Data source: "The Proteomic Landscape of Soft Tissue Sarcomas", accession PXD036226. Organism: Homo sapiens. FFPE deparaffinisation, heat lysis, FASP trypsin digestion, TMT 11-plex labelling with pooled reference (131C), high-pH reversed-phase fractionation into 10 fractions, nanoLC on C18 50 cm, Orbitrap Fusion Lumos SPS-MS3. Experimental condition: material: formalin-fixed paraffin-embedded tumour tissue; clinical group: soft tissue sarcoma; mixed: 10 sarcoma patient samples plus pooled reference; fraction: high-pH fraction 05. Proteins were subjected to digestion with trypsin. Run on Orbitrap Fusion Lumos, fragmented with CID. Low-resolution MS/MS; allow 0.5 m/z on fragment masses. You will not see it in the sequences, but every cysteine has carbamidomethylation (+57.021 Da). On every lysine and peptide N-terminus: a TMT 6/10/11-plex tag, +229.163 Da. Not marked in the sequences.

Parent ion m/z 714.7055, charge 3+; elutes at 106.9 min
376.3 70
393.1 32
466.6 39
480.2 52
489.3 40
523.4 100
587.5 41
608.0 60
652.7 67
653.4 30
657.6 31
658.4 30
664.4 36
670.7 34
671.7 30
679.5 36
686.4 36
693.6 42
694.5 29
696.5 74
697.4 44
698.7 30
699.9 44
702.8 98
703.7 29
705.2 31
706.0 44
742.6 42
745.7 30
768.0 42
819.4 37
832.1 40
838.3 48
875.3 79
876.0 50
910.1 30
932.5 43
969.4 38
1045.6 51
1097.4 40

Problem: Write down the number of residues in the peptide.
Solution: A total of 16 residues.

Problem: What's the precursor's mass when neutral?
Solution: Computed: 2141.095 Da. Method: (m/z − 1.00728) × 3.

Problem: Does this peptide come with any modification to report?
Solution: Yes. Present: oxidation on M5.

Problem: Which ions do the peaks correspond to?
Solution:
- b13²⁺, 875.3
- b9²⁺, 652.7
- y4, 480.2
- b7, 1045.6
- y7, 838.3
- b6, 932.5
- b11²⁺, 768.0
- b8²⁺, 587.5
- b12²⁺, 832.1
- y9, 1097.4
- y8, 969.4
- b5, 819.4
- y3, 393.1
- b14-H2O²⁺, 910.1

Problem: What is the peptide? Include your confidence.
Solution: SELLM(ox)IIQMETQSSMR - 0.99

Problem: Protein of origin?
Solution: Importin-5 (IPO5, O00410), residues 91 to 106.

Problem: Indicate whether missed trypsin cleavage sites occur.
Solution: There are none.